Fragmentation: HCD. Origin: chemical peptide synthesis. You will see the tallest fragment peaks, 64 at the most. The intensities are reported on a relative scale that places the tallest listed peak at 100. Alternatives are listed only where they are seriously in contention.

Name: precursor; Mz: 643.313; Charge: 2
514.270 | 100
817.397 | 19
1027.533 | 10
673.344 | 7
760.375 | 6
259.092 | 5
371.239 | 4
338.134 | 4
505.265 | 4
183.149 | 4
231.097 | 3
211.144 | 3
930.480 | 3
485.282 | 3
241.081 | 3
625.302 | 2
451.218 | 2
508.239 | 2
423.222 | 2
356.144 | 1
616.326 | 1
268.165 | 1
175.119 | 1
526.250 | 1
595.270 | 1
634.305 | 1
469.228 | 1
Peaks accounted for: 175.119 (y(1)), 183.149 (PL-CO internal), 211.144 (PL internal), 231.097 (a(2)), 241.081 (b(2)-H2O), 259.092 (b(2)), 268.165 (PLG internal), 338.134 (b(3)-H2O), 356.144 (b(3)), 371.239 (y(3)), 451.218 (b(4)-H2O), 469.228 (b(4)), 485.282 (y(4)), 505.265 (y(10)-H2O²⁺), 508.239 (b(5)-H2O), 514.270 (y(10)²⁺), 526.250 (b(5)), 595.270 (b(6)-H2O), 616.326 (y(5)), 634.305 (parent-H2O²⁺), 673.344 (y(6)), 760.375 (y(7)), 817.397 (y(8)), 930.480 (y(9)), 1027.533 (y(10))
What it could be:
- EEPLGSGMNPVR, probability 99%
Modifications: none
Backbone bonds with an ion: 9 of 11
Precursor neutral mass: 1284.611 Da
Order taken from the database: P10-V11